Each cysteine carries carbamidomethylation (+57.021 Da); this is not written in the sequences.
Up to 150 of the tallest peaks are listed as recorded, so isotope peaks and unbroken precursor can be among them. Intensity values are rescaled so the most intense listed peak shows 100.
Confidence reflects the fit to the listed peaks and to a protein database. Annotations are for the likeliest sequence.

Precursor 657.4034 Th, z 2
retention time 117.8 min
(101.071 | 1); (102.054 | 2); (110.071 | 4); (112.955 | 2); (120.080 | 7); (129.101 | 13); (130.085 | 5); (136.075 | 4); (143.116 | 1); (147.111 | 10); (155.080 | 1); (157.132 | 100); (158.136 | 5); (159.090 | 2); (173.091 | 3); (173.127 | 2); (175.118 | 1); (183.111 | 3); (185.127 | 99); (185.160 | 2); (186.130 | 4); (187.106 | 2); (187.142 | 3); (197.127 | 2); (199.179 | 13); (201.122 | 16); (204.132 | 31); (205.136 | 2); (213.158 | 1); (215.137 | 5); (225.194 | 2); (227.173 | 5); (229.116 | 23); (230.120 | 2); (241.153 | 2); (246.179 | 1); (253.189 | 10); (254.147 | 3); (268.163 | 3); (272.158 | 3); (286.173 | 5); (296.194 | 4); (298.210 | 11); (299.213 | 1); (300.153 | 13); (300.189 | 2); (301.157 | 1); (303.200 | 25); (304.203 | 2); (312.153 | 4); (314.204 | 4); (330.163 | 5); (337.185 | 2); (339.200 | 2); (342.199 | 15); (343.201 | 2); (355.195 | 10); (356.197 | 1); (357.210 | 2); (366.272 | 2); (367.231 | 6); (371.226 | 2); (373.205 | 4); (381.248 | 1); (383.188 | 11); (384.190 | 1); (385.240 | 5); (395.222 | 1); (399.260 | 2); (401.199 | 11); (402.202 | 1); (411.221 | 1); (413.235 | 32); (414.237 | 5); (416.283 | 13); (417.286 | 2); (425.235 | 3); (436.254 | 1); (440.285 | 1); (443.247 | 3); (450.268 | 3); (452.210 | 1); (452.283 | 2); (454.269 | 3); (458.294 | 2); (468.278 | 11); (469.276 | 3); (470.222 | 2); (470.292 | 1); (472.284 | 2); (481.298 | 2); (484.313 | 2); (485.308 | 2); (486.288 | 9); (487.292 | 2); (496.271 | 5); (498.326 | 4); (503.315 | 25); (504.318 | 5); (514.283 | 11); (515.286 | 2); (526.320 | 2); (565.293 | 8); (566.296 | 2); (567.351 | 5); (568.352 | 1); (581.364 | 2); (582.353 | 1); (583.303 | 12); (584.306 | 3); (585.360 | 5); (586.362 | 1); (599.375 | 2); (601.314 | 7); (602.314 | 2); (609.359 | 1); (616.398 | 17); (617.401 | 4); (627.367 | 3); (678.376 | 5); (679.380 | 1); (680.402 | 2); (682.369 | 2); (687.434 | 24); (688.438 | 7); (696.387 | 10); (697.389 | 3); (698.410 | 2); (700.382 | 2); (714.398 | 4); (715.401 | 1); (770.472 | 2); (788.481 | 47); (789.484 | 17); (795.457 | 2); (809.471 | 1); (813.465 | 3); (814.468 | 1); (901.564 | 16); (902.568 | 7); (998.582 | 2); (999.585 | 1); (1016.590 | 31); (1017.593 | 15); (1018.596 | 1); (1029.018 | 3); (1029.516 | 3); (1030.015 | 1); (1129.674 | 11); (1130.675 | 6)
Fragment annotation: 147.111: y1 +K | 204.132: y2 +G | 303.200: y3 +V | 416.283: y4 +L | 503.315: y5 +S | 616.398: y6 +L | 687.434: y7 +A | 788.481: y8 +T | 901.564: y9 +I | 1016.590: y10 +D | 1129.674: y11 +I | 185.127: b2 +AL | 298.210: b3 +I | 413.235: b4 +D | 526.320: b5 +I | 627.367: b6 +T | 698.410: b7 +A | 129.101: y1-H2O | 130.085: y1-NH3 | 187.106: y2-NH3 | 286.173: y3-NH3 | 399.260: y4-NH3 | 485.308: y5-H2O | 486.288: y5-NH3 | 599.375: y6-NH3 | 300.189: y6-NH3^2+ | 770.472: y8-H2O | 998.582: y10-H2O | 395.222: b4-H2O | 609.359: b6-H2O | 157.132: a2 | 385.240: a4 | 498.326: a5 | 155.080: int TA-H2O | 173.091: int TA | 173.127: int LS-CO | 183.111: int LS-H2O | 187.142: int IT-CO | 197.127: int IT-H2O | 199.179: int LI-CO | 201.122: int LS | 213.158: int LV | 215.137: int IT | 227.173: int LI | 229.116: int ID | 254.147: int ALS-H2O | 272.158: int ALS | 296.194: int LSL-H2O | 312.153: int DIT-H2O | 314.204: int LSL | 330.163: int DIT | 342.199: int LID | 357.210: int SLVG | 373.205: int TALS | 401.199: int DITA | 443.247: int IDIT | 158.136: a2 M+1 | 186.130: b2 M+1 | 205.136: y2 M+1 | 230.120: int ID M+1 | 299.213: b3 M+1 | 304.203: y3 M+1 | 343.201: int LID M+1 | 402.202: int DITA M+1 | 414.237: b4 M+1 | 417.286: y4 M+1 | 487.292: y5-NH3 M+1 | 504.318: y5 M+1 | 617.401: y6 M+1 | 688.438: y7 M+1 | 789.484: y8 M+1 | 902.568: y9 M+1 | 999.585: y10-H2O M+1 | 1017.593: y10 M+1 | 1018.596: y10 M+2 | 1130.675: y11 M+1
Peptide: ALIDITALSLVGK [almost certain]
Chemical formula: C60H108N14O18
Explained intensity: 76%
Bonds covered: 11 of 12
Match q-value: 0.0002
Measured neutral mass: 1312.792 Da
Order not fixed by the main ion series: A1-L2

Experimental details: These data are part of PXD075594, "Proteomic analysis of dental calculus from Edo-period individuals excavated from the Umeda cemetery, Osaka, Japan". Recorded for this sample: organism: Homo sapiens; material: dental calculus (archaeological). Proteolysis: trypsin. Data were collected with HCD fragmentation on Q Exactive Plus.